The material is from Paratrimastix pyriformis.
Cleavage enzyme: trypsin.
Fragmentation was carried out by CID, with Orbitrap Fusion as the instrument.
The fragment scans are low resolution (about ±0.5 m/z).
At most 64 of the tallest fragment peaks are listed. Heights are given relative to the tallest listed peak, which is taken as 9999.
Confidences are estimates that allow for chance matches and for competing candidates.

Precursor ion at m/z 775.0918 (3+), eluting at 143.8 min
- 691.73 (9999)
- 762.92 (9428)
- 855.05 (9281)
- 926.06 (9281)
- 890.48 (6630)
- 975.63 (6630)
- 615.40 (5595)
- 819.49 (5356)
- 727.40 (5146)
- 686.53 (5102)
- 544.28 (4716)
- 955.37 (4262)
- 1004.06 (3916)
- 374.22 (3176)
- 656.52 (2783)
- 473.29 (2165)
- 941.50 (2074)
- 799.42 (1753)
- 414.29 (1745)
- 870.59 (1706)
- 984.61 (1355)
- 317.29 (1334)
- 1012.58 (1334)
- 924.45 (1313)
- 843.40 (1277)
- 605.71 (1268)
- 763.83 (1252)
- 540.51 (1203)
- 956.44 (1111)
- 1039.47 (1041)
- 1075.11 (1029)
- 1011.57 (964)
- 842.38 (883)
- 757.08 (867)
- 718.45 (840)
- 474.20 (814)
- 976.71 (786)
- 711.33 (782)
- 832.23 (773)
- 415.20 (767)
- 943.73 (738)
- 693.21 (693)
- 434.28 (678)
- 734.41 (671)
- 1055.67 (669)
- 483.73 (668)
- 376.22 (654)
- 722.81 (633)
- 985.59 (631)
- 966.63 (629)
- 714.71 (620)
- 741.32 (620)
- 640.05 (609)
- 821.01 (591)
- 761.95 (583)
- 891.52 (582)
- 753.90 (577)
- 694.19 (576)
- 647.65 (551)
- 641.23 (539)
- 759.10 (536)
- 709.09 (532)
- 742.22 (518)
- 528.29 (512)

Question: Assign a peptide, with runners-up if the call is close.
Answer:
* (tmt)-EGPEAATVAQQAAALAAAVGAAR 99%

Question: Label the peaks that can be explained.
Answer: 691.73 b12++, 762.92 b14++, 855.05 b16++, 926.06 b18++, 890.48 b17++, 975.63 b19++, 615.40 y7, 819.49 b15++, 727.40 b13++, 686.53 y8, 544.28 y6, 1004.06 b20++, 374.22 y4, 656.52 b11++, 473.29 y5, 941.50 y11, 799.42 y9, 870.59 y10, 984.61 b8, 317.29 y3, 1012.58 y12, 1039.47 b21++, 1075.11 b22++, 718.45 b13-H2O++, 474.20 y5 M+1, 1055.67 b9, 985.59 b8 M+1, 753.90 b14-H2O++

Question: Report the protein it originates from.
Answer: Choice-of-anchor D domain (PAPYR_5643, A0ABQ8UIP6), residues 1646 to 1668.

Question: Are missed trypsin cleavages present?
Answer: Missed sites: 0.

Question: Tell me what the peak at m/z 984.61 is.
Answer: The m/z 984.61 peak is b8, meaning the first 8 residues (EGPEAATV), charge 1+.